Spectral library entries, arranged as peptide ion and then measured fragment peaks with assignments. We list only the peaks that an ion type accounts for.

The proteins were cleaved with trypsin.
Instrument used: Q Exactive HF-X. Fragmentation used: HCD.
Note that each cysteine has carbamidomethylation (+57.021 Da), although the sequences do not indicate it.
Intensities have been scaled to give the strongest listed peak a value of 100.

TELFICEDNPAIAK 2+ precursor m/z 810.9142
1) 120.083/11.8 immonium F
2) 129.104/15.0 y1-H2O
3) 130.088/6.8 y1-NH3
4) 147.115/19.0 y1
5) 200.143/9.6 y2-H2O
6) 201.126/5.4 y2-NH3
7) 203.105/22.0 a2
8) 212.105/4.8 NP internal
9) 218.153/22.6 y2
10) 231.101/100.0 b2
11) 233.168/21.8 LF-CO internal
12) 261.163/20.8 LF internal
13) 331.239/7.0 y3
14) 344.187/77.4 b3
15) 463.261/14.8 a4
16) 473.246/8.0 b4-H2O
17) 491.257/25.4 b4
18) 499.331/22.7 y5
19) 509.245/5.5 y9^2
20) 565.786/4.5 y10^2
21) 613.377/11.0 y6
22) 728.403/14.7 y7
23) 857.447/19.4 y8
24) 1017.482/85.1 y9
25) 1130.567/44.3 y10
26) 1277.637/24.6 y11
27) 1390.715/7.3 y12
Estimated probability: 99%

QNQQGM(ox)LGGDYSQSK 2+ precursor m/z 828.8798
1) 101.073/14.0 a1
2) 147.116/12.8 y1
3) 226.086/27.2 b2-NH3
4) 234.148/45.5 y2
5) 243.113/22.7 b2
6) 353.158/13.1 b3-H2O
7) 354.146/39.3 b3-NH3
8) 371.173/36.5 b3
9) 449.242/37.2 y4
10) 481.223/12.5 b4-H2O
11) 482.206/20.3 b4-NH3
12) 539.229/29.1 b5-NH3
13) 612.306/31.8 y5
14) 698.826/20.9 y13-H2O^2
15) 784.359/21.0 y7
16) 819.877/67.2 p-H2O^2
17) 841.376/100.0 y8
18) 954.464/42.2 y9
19) 1094.532/20.1 y11-CH4SO
20) 1158.522/49.7 y11
21) 1269.551/17.0 y12-NH3
Estimated probability: 99%

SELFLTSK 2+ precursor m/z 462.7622
1) 120.083/52.6 immonium F
2) 129.104/49.0 y1-H2O
3) 130.088/46.3 y1-NH3
4) 147.115/70.7 y1
5) 189.090/100.0 a2
6) 197.131/7.6 LT-H2O internal
7) 199.074/6.5 b2-H2O
8) 215.142/19.8 LT internal
9) 216.137/6.8 y2-H2O
10) 217.085/94.5 b2
11) 233.169/16.7 LF-CO internal
12) 234.148/26.3 y2
13) 243.136/6.8 EL internal
14) 261.163/24.0 LF internal
15) 312.160/6.4 b3-H2O
16) 330.170/10.2 b3
17) 335.197/45.3 y3
18) 448.282/31.5 y4
19) 595.353/51.2 y5
20) 708.439/70.8 y6
Estimated probability: 99%

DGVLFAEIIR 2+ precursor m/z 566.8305
1) 120.083/9.6 immonium F
2) 145.063/3.5 a2
3) 173.058/14.4 b2
4) 175.121/12.7 y1
5) 185.168/6.6 VL-CO internal
6) 191.120/1.5 FA-CO internal
7) 213.162/4.6 VL internal
8) 219.116/1.7 FA internal
9) 233.168/13.6 LF-CO internal
10) 244.132/25.6 a3
11) 254.116/1.3 b3-H2O
12) 261.163/5.3 LF internal
13) 270.183/1.7 GVL internal
14) 271.181/2.6 y2-NH3
15) 272.128/74.9 b3
16) 288.207/5.3 y2
17) 332.200/1.4 LFA internal
18) 348.159/2.4 FAE internal
19) 374.724/1.3 y6^2
20) 385.215/6.9 b4
21) 401.293/9.3 y3
22) 431.269/1.5 y7^2
23) 461.247/2.4 LFAE internal
24) 504.287/2.4 a5
25) 530.337/16.4 y4
26) 532.280/1.9 b5
27) 557.820/1.5 p-H2O^2
28) 601.375/56.2 y5
29) 730.430/1.2 y6-H2O
30) 731.414/1.4 y6-NH3
31) 748.445/100.0 y6
32) 861.531/78.1 y7
33) 960.608/1.5 y8
Estimated probability: 99%